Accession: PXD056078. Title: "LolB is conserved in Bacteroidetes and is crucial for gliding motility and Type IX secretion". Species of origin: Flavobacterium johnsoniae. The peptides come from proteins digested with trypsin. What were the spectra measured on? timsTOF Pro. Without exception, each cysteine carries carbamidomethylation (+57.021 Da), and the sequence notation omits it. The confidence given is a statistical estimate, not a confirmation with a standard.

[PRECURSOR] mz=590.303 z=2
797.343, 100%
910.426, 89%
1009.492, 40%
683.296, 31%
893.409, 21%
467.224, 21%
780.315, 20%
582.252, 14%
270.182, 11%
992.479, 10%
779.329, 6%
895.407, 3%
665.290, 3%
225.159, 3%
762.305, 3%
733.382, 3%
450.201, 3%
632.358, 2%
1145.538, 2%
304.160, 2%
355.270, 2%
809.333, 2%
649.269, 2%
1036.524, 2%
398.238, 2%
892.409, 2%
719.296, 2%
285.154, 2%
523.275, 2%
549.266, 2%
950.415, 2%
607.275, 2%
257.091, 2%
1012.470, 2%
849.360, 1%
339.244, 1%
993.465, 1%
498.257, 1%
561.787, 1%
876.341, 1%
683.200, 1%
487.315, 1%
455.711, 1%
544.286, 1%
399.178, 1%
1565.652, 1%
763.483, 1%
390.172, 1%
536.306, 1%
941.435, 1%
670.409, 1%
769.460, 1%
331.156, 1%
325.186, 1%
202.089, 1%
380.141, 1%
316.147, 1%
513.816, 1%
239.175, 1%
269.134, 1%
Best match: GIVLNTDYER
Confidence in the match: secure
PTMs: none
Calculated monoisotopic mass: 1178.5932 Da
Intensity explained: 85%
Bond coverage: 8 of 9
Neutral mass: 1178.591 Da
Order not fixed by the main ion series: E9-R10
Peak assignments:
304.160 y2
467.224 y3
582.252 y4
683.296 y5
797.343 y6
399.178 y6^2
910.426 y7
455.711 y7^2
1009.492 y8
561.787 y9^2
270.182 b3
450.201 y3-17
665.290 y5-18
779.329 y6-18
780.315 y6-17
390.172 y6-18^2
892.409 y7-18
893.409 y7-17
992.479 y8-17